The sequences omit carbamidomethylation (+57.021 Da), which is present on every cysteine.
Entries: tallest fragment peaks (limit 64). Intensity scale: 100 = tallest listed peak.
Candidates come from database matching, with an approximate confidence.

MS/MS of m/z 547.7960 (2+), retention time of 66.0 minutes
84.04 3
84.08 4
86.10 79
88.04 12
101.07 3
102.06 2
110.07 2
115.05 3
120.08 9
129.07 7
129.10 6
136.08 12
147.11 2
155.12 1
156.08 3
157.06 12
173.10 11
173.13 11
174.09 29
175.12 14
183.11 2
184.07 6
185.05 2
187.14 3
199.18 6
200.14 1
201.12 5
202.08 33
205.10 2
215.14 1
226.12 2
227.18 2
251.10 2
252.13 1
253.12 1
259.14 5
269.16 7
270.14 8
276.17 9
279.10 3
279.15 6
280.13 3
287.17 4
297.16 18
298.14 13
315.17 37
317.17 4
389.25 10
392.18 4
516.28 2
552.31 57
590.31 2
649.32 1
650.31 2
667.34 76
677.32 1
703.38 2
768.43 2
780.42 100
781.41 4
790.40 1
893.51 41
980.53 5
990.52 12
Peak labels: y1 (175.12), y2 (276.17), y3 (389.25), y4 (552.31), y5 (667.34), y6 (780.42), y7 (893.51), b2 (202.08), b3 (315.17), y2-NH3 (259.14), y5-H2O (649.32), y5-NH3 (650.31), b2-H2O (184.07), b2-NH3 (185.05), b3-H2O (297.16), b3-NH3 (298.14), a2 (174.09), a3 (287.17), SL-CO internal (173.13), SL-H2O internal (183.11), IT-CO internal (187.14), LL-CO internal (199.18), SL internal (201.12), IT internal (215.14), LL internal (227.18), DY-CO internal (251.10), DY internal (279.10), LDY internal (392.18), immonium L/I (86.10), immonium D (88.04), immonium Y (136.08)
Peptide candidates:
1) NSLLDYITR - near certain
Modified residues: none
Formula: C48H79N13O16
Calculated monoisotopic mass: 1093.5768 Da
Mass error: +0.6 ppm
Share of listed intensity explained: 82%
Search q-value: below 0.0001
Species: Sordaria macrospora
Neutral mass: 1093.577 Da

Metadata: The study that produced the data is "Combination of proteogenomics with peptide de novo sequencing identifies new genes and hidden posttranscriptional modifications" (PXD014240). The sample was prepared from Sordaria macrospora. The sample: strain: R19027 (wild type); genotype: wild type; genome: PRJNA391581; material: mycelium; time: 7 days; medium: BMM liquid medium; method: trypsin digestion, pH 8. The protease used was trypsin.